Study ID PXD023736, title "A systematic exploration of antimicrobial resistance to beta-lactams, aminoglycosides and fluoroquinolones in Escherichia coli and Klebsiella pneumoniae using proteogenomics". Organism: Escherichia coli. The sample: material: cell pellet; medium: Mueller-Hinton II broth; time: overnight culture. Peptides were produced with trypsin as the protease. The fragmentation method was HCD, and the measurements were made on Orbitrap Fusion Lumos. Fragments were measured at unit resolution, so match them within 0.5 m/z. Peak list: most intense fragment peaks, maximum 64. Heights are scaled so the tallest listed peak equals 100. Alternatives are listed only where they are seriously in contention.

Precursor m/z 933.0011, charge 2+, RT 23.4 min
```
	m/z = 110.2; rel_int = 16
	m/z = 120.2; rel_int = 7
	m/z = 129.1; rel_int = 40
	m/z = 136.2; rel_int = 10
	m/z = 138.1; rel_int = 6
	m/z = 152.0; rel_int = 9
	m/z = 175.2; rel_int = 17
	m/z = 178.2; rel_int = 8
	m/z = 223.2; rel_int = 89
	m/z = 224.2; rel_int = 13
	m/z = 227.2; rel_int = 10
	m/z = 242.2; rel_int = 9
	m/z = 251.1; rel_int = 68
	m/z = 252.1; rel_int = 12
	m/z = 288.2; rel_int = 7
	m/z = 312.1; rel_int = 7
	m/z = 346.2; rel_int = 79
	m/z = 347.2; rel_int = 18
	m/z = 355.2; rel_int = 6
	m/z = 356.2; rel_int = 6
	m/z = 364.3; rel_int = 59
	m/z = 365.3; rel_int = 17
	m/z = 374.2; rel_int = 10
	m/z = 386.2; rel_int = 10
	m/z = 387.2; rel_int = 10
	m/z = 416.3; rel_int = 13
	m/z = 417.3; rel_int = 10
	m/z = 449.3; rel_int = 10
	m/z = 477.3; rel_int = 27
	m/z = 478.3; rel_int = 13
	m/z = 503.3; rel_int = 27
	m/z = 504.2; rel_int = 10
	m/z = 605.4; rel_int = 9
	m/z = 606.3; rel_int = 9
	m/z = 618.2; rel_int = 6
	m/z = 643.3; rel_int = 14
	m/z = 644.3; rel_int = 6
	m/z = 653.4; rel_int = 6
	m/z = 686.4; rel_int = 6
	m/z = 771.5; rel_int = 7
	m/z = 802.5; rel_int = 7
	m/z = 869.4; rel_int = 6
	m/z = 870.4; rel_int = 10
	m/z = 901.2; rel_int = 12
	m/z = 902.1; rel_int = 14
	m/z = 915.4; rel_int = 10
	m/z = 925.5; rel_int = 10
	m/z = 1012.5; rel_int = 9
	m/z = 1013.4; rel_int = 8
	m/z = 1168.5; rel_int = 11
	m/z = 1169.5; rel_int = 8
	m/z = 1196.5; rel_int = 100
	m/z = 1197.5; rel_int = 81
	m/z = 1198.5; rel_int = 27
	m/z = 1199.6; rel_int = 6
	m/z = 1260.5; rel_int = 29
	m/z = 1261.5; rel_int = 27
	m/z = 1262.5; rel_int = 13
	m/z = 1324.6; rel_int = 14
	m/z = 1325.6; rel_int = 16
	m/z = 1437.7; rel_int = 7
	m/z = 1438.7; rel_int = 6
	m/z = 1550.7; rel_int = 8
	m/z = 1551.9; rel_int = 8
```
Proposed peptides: {"HILLKPSPIM[Oxidation]TDEQAR": 0.99}
Modifications: oxidation on M10
Theoretical neutral mass: 1863.9877 Da
Cleavages seen: 8 of 15
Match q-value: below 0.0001
Organism: Escherichia coli
Precursor neutral mass: 1863.988 Da
Residues whose order the peaks leave open: H1-I2, P6-T11, Q14-A15
Explained peaks:
m/z 175.2: y1
m/z 223.2: a2
m/z 251.1: b2
m/z 346.2: b3-H2O
m/z 364.3: b3
m/z 365.3: b3 13C
m/z 374.2: y3
m/z 449.3: a4
m/z 477.3: b4
m/z 503.3: y4
m/z 504.2: y4 13C
m/z 605.4: b5
m/z 618.2: y5
m/z 771.5: b7-H2O
m/z 869.4: b8-NH3
m/z 1260.5: y11
m/z 1261.5: y11 13C